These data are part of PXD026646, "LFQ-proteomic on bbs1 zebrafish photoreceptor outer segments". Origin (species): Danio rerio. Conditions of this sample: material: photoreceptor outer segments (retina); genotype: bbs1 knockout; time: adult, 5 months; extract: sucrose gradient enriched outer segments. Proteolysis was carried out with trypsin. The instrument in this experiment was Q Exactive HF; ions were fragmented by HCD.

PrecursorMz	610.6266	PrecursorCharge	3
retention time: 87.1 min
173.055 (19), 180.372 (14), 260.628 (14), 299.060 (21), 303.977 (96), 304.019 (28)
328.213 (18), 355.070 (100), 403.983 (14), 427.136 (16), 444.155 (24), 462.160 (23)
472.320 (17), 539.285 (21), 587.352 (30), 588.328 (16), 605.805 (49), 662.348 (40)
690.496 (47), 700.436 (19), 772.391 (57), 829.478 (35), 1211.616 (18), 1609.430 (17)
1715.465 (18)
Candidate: DGNGYIDEHELDALLR 0.99
Mass error: -0.6 ppm
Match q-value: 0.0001
From protein: Calbindin 2, (Calretinin) (calb2b, Q6PC56)
Protein positions: 208-223
Species: Danio rerio
Neutral mass: 1828.858 Da
Order not fixed by the main ion series: D1-G2, G4-Y5, D7-H9, A13-R16
Peak labels:
472.320,y4
587.352,y5
700.436,y6
829.478,y7
605.805,y10++
662.348,y11++
772.391,y13++
173.055,b2
539.285,y9-H2O++